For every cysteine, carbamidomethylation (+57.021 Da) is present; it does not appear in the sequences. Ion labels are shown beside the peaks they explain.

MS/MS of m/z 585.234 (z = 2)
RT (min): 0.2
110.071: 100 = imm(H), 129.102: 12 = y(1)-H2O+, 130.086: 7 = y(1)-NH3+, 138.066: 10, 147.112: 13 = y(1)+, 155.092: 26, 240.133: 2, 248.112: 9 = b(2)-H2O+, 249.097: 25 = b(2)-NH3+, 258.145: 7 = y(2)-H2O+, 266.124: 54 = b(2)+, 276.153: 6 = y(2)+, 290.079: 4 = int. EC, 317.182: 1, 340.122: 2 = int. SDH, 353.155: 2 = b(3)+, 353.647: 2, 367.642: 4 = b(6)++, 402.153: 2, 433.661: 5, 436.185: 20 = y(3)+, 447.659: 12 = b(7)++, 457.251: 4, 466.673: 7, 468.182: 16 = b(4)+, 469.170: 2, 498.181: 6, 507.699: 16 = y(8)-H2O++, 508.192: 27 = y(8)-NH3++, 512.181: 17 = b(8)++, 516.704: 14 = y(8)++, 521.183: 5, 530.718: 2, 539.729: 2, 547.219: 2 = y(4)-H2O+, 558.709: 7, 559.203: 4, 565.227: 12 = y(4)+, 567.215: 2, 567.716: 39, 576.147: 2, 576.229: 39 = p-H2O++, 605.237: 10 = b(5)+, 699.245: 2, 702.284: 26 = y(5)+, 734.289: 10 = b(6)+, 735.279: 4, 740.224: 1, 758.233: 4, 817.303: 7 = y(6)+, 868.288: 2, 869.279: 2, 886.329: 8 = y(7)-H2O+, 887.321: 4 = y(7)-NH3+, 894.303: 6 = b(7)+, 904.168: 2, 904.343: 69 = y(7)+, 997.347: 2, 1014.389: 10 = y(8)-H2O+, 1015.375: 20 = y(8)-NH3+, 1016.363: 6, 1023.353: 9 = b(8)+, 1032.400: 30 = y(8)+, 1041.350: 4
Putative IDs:
#1 HQSDHECEK (0.99)
Modifications: only the fixed ones | Calculated mass: 1168.4567 Da | Bond coverage: 8 of 8 | Species: Homo sapiens | Precursor neutral mass: 1168.453 Da

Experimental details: Sample source (organism): Homo sapiens. Sample details: material: cell line; strain: 59M. The protease here was trypsin. The spectra were recorded with HCD fragmentation.